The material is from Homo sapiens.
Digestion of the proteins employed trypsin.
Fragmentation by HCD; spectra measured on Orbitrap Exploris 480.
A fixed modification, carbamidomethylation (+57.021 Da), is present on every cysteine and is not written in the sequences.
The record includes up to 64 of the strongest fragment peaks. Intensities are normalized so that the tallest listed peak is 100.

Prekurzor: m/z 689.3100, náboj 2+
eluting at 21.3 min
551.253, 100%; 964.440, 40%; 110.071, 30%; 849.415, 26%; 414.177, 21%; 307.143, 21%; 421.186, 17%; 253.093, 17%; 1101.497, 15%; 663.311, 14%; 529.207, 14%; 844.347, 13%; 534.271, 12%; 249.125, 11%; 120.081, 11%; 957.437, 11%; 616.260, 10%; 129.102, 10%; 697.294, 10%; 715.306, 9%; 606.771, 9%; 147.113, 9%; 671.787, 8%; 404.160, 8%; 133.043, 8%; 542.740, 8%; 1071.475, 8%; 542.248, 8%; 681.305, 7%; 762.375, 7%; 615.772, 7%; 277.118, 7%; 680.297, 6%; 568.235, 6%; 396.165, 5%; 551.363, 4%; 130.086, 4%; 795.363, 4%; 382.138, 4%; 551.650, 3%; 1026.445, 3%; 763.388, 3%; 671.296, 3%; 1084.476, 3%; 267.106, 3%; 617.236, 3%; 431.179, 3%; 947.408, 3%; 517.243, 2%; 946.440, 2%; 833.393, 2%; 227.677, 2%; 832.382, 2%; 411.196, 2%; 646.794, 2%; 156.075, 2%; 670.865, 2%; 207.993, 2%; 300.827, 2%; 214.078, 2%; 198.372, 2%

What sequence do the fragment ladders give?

Given a precursor m/z of 689.3100 and a charge of 2+, the neutral mass equals 1376.605 Da.

y series, C-terminal residue first, counted from water plus a proton (19.018):
y1 147.113: +128.095 = K
y2 307.143: +160.030 = C(+57.02)
y3 421.186: +114.043 = N
y4 534.271: +113.085 = L/I
y5 663.311: +129.040 = E
y6 762.375: +99.064 = V
y7 849.415: +87.040 = S
y8 964.440: +115.025 = D
y9 1101.497: +137.057 = H
From the end of the y ladder to the whole peptide (MH+): 276.12 = tentatively E + F, order unknown

b series, N-terminal residue first, counted from a proton (1.007):
b2 277.118: +276.111 = tentatively E + F, order unknown
b3 414.177: +137.059 = H
b4 529.207: +115.030 = D
b 715.306: +186.099 = tentatively W, or S + V, order unknown
b 844.347: +129.041 = E
b 957.437: +113.090 = L/I
b 1071.475: +114.038 = N
Going from the last b ion to the whole peptide (MH+ minus water): 288.13 = tentatively C(+57.02) + K, order unknown

Result: [276.111]HDSVELNCK, incomplete where a mass is shown. Leu and Ile weigh the same, so both are written L.

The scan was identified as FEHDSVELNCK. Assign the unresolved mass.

276.111 = FE (calculated 276.111)
Total: 1376.603 Da calculated, 1376.605 Da from the precursor.

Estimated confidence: 99%
Explained peaks: 551.253: y9(2+); 964.440: y8; 110.071: imm H; 849.415: y7; 414.177: b3; 307.143: y2; 421.186: y3; 253.093: internal HD; 1101.497: y9; 663.311: y5; 529.207: b4; 844.347: b7; 534.271: y4; 249.125: a2; 120.081: imm F; 957.437: b8; 616.260: b10(2+); 129.102: y1-H2O; 697.294: b6-H2O; 715.306: b6; 606.771: y10-H2O(2+); 147.113: y1; 404.160: y3-NH3; 133.043: imm C(cam); 542.740: y9-NH3(2+); 1071.475: b9; 542.248: y9-H2O(2+); 762.375: y6; 615.772: y10(2+); 277.118: b2; 680.297: precursor-H2O(2+); 396.165: b3-H2O; 130.086: y1-NH3; 382.138: internal EHD; 1084.476: y9-NH3; 267.106: internal EH; 431.179: internal DSVE; 947.408: y8-NH3; 517.243: y4-NH3; 833.393: y7-NH3 13C; 832.382: y7-NH3